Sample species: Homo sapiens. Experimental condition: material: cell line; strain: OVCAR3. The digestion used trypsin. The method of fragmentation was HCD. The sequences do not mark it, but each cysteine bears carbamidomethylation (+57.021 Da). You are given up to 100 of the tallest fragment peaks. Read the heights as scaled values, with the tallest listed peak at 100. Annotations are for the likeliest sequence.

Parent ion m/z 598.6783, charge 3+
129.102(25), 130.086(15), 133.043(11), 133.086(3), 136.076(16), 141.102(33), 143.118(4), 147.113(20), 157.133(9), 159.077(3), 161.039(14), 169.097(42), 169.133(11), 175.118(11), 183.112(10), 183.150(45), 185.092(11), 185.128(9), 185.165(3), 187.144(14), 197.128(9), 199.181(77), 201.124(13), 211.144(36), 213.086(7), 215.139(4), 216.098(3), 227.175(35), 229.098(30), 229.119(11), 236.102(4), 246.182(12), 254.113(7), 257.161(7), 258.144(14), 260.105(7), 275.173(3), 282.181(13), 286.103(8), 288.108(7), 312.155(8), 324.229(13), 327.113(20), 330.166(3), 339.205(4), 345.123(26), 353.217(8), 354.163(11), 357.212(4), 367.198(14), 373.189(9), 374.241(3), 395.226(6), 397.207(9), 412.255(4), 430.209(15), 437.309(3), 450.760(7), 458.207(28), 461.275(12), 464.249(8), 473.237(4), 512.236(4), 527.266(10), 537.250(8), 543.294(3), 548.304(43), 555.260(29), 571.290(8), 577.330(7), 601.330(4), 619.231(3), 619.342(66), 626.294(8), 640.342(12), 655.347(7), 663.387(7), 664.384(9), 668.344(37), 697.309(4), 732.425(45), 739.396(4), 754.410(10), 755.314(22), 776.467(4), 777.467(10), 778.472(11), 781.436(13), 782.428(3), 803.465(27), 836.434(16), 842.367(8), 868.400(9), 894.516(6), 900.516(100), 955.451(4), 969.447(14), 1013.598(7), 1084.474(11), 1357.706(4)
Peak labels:
900.516	y9
199.181	a2
619.342	y6
732.425	y7
548.304	y5
668.344	PLPSCL internal
227.175	b2
555.260	PLPSC internal
458.207	LPSC internal
803.465	y8
345.123	PSC internal
129.102	y1-H2O
327.113	PSC-H2O internal
147.113	y1
130.086	y1-NH3
282.181	LPA internal
781.436	b7
324.229	b3
461.275	y4
246.182	y2
133.043	C(cam) immonium
353.217	PALA internal
626.294	PSCLPA internal
1013.598	y10
450.760	y9++
894.516	b8
395.226	PLPS internal
357.212	y3-NH3
1357.706	y13
601.330	y6-H2O
437.309	b4
374.241	y3
Interpretation: LLPLPSCLPALASSQVK
Match probability: 99%
Close rivals: none
Modifications: only the fixed ones
Share of listed intensity explained: 51%
Source protein: R3H domain-containing protein 4 (R3HDM4, Q96D70)
Species: Homo sapiens
Neutral mass: 1793.013 Da